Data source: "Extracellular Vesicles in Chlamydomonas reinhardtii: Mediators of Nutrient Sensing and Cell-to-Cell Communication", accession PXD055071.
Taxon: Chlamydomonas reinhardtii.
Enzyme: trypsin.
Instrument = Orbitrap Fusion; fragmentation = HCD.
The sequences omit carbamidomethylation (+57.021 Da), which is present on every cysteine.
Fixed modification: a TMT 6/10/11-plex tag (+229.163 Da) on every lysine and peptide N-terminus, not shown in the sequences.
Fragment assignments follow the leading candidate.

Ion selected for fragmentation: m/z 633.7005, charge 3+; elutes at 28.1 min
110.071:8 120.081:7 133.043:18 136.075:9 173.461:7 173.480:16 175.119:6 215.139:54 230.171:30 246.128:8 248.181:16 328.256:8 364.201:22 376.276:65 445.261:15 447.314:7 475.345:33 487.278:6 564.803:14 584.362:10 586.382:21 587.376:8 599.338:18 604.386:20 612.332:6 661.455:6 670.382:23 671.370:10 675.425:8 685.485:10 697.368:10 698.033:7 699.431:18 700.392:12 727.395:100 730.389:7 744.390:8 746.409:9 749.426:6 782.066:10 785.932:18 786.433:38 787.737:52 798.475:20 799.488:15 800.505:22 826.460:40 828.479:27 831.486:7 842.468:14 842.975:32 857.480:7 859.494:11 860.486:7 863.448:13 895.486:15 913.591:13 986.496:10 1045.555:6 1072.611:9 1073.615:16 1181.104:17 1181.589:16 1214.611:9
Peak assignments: imm. C(cam) (133.043); y2 (215.139); tag ion (230.171); b3 (445.261); b5 (599.338); b6 (670.382); y4 (685.485); b7 (727.395); int(CIDK) (746.409); b12^2 (786.433); y5 (800.505); b8 (826.460); b13^2 (842.975); y6 (913.591); b9 (986.496); y7 (1073.615); b11 (1214.611)
Suggested sequence: AGSPGAGVCIDKLPV
Match confidence: 0.99
Bonds covered: 10 of 14
Observed mass: 1898.080 Da
Order not shown by the fragments: A1-S3, P4-G5, P14-V15